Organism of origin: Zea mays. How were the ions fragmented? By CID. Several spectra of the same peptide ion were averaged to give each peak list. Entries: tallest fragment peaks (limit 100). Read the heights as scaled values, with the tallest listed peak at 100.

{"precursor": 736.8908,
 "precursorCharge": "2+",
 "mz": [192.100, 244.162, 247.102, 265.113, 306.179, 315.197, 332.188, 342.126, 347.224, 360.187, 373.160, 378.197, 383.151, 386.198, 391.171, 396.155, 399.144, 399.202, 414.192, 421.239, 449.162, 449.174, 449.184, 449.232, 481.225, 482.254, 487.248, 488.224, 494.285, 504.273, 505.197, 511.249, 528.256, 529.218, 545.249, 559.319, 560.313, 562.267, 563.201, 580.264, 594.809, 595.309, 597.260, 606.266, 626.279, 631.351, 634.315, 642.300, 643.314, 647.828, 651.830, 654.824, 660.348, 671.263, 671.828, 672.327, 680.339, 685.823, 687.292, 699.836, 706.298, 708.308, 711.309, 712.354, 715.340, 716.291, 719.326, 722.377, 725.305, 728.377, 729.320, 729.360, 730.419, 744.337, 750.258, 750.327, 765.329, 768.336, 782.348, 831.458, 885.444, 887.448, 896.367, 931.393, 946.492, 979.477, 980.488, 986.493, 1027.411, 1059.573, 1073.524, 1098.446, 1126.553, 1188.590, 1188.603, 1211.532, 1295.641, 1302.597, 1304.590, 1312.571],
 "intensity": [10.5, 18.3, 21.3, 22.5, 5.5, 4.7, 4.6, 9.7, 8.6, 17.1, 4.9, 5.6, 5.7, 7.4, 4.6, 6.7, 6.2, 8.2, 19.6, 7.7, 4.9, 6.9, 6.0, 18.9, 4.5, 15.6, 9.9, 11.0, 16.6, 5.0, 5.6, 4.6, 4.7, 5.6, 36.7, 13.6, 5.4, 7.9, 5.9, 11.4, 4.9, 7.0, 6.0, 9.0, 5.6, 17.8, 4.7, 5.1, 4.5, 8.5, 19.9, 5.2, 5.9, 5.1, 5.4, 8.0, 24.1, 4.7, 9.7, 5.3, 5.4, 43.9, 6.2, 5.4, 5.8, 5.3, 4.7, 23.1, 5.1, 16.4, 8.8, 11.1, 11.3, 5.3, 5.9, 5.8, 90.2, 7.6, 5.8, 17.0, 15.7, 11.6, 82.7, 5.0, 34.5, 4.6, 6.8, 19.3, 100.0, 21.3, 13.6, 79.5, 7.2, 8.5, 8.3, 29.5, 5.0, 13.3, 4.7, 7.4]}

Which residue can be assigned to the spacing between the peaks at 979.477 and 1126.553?
Between the peaks lies a gap of 147.076, matching phenylalanine (F), for which the residue mass is 147.068.

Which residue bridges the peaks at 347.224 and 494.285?
The residue mass of phenylalanine (F) is 147.068, which matches the gap of 147.061.

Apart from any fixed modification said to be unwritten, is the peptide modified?
No, none to report.

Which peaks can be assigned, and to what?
[(347.224, "y3"), (494.285, "y4"), (631.351, "y5"), (730.419, "y6"), (831.458, "y7"), (946.492, "y8"), (1059.573, "y9"), (1188.603, "y10"), (594.809, "y10++"), (651.830, "y11++"), (680.339, "y12++"), (414.192, "b4"), (642.300, "b6"), (979.477, "b9"), (1126.553, "b10"), (643.314, "y11-NH3++"), (671.828, "y12-NH3++"), (481.225, "b9-H2O++"), (654.824, "b12-H2O++"), (386.198, "a4"), (728.377, "precursor-NH3++"), (595.309, "y10++ 13C"), (672.327, "y12-NH3++ 13C")]

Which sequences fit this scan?
1. IGNELDTVHFSLK, 99%

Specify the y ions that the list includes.
y3, y4, y5, y6, y7, y8, y9, y10, y11 and y12.